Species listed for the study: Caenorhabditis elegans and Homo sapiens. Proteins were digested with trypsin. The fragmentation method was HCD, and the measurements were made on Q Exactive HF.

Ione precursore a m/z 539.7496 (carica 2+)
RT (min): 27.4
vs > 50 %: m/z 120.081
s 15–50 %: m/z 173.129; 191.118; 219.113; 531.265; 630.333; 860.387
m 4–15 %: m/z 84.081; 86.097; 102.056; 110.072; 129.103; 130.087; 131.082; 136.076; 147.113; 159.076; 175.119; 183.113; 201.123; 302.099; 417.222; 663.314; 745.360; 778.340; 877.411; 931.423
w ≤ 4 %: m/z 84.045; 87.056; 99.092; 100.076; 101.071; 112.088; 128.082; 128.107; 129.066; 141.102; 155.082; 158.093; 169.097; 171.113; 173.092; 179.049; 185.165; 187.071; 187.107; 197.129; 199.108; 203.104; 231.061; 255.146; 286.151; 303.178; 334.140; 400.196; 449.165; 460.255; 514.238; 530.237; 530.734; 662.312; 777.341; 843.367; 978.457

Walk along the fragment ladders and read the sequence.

Precursor m/z 539.7496, charge 2+, neutral mass 1077.485 Da.

The y series goes from the C-terminus, and its starting value is water plus a proton (19.018):
y1 175.119: +156.101 = R
y2 303.178: +128.059 = Q
y3 417.222: +114.044 = N
y4 531.265: +114.043 = N
y5 630.333: +99.068 = V
y6 745.360: +115.027 = D
y7 860.387: +115.027 = D
y8 931.423: +71.036 = A
From the final y ion to the whole peptide (MH+): 147.07 = F

b ladder as read from the N-terminus, with a proton (1.007) as the base:
b2 219.113: +218.106 = maybe A + F; order not shown
b3 334.140: +115.027 = D
b4 449.165: +115.025 = D

The peptide comes out as FADDVNNQR, calculated mass 1077.484 Da.

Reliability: 99%
Peak identities:
ion	m/z
imm Q-NH3	84.045
imm N	87.056
imm Q	101.071
imm R-NH3	112.088
imm F	120.081
y1-NH3+	158.093
int(AD-CO)	159.076
y1+	175.119
int(AD)	187.071
a2+	191.118
b2+	219.113
int(DD)	231.061
y2-NH3+	286.151
int(ADD)	302.099
y2+	303.178
b3+	334.140
y3-NH3+	400.196
y3+	417.222
b4+	449.165
y4-NH3+	514.238
y4+	531.265
y5+	630.333
y6+	745.360
y7-NH3+	843.367
y7+	860.387
y8+	931.423